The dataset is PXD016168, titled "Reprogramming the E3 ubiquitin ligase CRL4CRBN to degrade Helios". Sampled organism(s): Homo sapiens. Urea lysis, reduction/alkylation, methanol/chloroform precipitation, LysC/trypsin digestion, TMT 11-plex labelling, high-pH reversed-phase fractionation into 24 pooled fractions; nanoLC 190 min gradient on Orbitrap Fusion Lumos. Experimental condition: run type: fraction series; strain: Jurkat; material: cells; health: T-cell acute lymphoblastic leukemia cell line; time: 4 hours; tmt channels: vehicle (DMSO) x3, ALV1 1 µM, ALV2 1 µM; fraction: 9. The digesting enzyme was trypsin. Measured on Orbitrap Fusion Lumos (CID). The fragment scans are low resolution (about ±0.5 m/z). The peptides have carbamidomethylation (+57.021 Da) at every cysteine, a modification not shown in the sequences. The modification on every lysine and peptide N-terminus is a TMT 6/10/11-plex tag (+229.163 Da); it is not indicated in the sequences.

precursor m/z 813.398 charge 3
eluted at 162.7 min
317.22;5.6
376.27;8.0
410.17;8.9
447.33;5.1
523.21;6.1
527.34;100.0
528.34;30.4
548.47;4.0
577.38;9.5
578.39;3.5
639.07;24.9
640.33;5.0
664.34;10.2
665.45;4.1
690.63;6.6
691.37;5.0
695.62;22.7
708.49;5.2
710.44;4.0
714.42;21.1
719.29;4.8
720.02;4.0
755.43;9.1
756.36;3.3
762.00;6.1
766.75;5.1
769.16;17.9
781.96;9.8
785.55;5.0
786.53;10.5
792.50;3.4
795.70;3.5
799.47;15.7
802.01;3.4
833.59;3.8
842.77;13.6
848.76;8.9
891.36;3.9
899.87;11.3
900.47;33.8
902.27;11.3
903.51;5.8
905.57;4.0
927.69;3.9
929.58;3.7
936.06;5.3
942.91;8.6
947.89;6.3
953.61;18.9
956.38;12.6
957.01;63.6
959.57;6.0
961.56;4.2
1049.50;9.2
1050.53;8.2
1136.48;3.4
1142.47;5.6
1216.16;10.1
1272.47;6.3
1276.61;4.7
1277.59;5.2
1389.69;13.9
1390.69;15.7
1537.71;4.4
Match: SPYSPAEEDALFM(ox)DLPTGPR (confident, 99%)
Mods: oxidation on M13
Calculated monoisotopic mass: 2437.1674 Da
Bonds covered: 10 of 19
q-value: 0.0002
Taxon: Homo sapiens
Residues the ladder does not order: P2-Y3, P5-E7, E8-A10, P16-R20
Fragment assignments:
| m/z | ion |
|---|---|
| 527.34 | y5 |
| 640.33 | y6 |
| 755.43 | y7 |
| 1049.50 | y9 |
| 317.22 | b1 |
| 577.38 | b3 |
| 664.34 | b4 |
| 961.56 | b7 |
| 1276.61 | b10 |
| 639.07 | b10++ |
| 1389.69 | b11 |
| 695.62 | b11++ |
| 769.16 | b12++ |
| 842.77 | b13++ |
| 899.87 | b14++ |
| 956.38 | b15++ |
| 833.59 | b13-H2O++ |
| 528.34 | y5 iso1 |
| 578.39 | b3 iso1 |
| 665.45 | b4 iso1 |
| 756.36 | y7 iso1 |